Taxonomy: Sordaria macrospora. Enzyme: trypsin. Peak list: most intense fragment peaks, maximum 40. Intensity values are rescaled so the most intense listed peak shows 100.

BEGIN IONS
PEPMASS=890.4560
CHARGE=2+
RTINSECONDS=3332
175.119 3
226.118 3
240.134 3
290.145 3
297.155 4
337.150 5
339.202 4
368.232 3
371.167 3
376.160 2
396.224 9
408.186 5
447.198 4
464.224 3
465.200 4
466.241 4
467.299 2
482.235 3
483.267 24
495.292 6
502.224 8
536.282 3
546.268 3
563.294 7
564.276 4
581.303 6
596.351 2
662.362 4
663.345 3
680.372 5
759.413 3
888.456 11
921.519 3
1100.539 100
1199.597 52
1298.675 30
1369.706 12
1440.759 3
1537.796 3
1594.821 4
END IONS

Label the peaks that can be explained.
175.12 y1, 483.27 y4, 596.35 y5, 759.41 y6, 888.46 y7, 1100.54 y9, 1199.60 y10, 1298.68 y11, 1369.71 y12, 1537.80 y14, 1594.82 y15, 482.24 b6, 581.30 b7, 680.37 b8, 466.24 y4-NH3, 464.22 b6-H2O, 563.29 b7-H2O, 564.28 b7-NH3, 662.36 b8-H2O, 663.35 b8-NH3, 226.12 internal GPA, 240.13 internal PAA, 297.16 internal GPAA, 339.20 internal PAAV

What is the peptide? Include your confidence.
GQGPAAVVPDEYLPPNR (near certain, 98%)

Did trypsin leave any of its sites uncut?
Zero missed sites.

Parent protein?
RRM domain-containing protein (SMACR_03799, A0A8S9A352), residues 156 to 172.

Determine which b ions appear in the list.
b6, b7 and b8.